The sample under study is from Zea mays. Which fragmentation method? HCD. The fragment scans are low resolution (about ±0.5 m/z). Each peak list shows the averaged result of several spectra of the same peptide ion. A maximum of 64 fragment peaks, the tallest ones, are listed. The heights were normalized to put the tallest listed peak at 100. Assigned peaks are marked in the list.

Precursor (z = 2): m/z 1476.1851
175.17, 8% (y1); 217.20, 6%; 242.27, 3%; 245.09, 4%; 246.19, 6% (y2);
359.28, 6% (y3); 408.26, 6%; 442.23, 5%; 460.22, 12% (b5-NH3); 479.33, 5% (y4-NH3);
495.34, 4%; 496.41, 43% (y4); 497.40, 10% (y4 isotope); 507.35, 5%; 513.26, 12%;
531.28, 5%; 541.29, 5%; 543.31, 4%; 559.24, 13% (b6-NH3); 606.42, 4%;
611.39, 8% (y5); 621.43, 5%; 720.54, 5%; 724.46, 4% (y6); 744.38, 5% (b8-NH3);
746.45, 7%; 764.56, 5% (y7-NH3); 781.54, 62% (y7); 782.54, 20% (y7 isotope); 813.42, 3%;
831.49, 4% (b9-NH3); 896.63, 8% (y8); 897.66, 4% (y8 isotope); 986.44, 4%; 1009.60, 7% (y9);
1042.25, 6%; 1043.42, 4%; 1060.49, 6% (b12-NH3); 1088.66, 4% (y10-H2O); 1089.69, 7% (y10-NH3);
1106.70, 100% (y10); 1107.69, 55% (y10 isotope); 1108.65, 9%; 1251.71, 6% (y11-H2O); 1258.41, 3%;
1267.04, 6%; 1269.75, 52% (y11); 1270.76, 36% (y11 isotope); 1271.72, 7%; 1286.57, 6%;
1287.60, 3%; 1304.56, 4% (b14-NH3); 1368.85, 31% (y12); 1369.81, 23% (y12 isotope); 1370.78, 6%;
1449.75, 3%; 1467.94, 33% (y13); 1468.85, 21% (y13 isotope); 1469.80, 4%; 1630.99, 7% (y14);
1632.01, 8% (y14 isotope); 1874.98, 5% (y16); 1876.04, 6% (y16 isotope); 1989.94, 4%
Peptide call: C[+57.0215]GSN[+0.9840]GVGQSDGGPFYVVYPLDGLDHIAR
P(correct): 0.98
Chemical formula: C129H191N35O43S | Calculated monoisotopic mass: 2950.3556 Da | Share of listed intensity explained: 81% | Order not fixed by the main ion series: C1-G12, P13-F14